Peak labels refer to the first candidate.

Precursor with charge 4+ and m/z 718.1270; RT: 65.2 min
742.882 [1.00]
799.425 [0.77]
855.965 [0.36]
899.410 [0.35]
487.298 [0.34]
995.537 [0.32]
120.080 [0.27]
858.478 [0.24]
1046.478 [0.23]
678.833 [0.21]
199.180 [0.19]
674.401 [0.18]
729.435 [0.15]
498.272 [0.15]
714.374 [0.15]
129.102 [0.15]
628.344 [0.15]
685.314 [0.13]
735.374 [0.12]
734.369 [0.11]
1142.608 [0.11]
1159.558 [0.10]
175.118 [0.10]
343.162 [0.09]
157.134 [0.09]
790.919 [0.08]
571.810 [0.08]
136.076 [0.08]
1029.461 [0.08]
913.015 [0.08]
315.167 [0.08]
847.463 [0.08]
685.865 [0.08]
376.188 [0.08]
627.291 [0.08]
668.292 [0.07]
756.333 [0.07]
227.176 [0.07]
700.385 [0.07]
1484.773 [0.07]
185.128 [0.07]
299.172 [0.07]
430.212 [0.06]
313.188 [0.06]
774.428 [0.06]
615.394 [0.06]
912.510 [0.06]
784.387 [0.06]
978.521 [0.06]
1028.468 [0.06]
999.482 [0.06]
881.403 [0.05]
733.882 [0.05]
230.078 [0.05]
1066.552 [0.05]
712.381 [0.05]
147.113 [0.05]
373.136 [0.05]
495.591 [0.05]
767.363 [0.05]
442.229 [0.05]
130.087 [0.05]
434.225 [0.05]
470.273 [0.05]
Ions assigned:
147.113  y1+ +K
487.298  y4+ +PSR
615.394  y5+ +K
729.435  y6+ +N
858.478  y7+ +E
995.537  y8+ +H
498.272  y8++
1142.608  y9+ +F
571.810  y9++
628.344  y10++ +L
685.865  y11++ +D
714.374  y12++ +G
742.882  y13++ +G
495.591  y13+++
799.425  y14++ +L
855.965  y15++ +L
912.510  y16++ +I
185.128  b2+ +LA
313.188  b3+ +Q
442.229  b4+ +E
685.314  b6+ +NE
784.387  b7+ +V
899.410  b8+ +D
1046.478  b9+ +F
1159.558  b10+ +I
129.102  y1-H2O+
130.087  y1-NH3+
470.273  y4-NH3+
733.882  y13-H2O++
734.369  y13-NH3++
790.919  y14-NH3++
668.292  b6-NH3+
767.363  b7-NH3+
881.403  b8-H2O+
1028.468  b9-H2O+
1029.461  b9-NH3+
157.134  a2+
199.180  int. IL-CO
227.176  int. IL
230.078  int. GGD
343.162  int. NEV
373.136  int. ENE
376.188  int. DFI
120.080  immonium F
913.015  y16++ iso1
Proposed sequence: LAQENEVDFILLGGDLFHENKPSRK
Estimated probability: 99%
Modifications: none; Theoretical neutral mass: 2868.4770 Da; Mass error: +0.7 ppm; Protein match: Double-strand break repair protein MRE11 (MRE11, P49959); Position in protein: 46-70; Protein's organism: Homo sapiens; Observed mass: 2868.479 Da

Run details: The sample under study is from Homo sapiens. Sample conditions: clinical group: histologically normal; time: fetal; material: ovary; extract: basic reversed-phase peptide fractionation; method: basic reversed-phase fractionation, LTQ Orbitrap Elite; fraction: 14. Protease: trypsin. Fragmentation mode: HCD.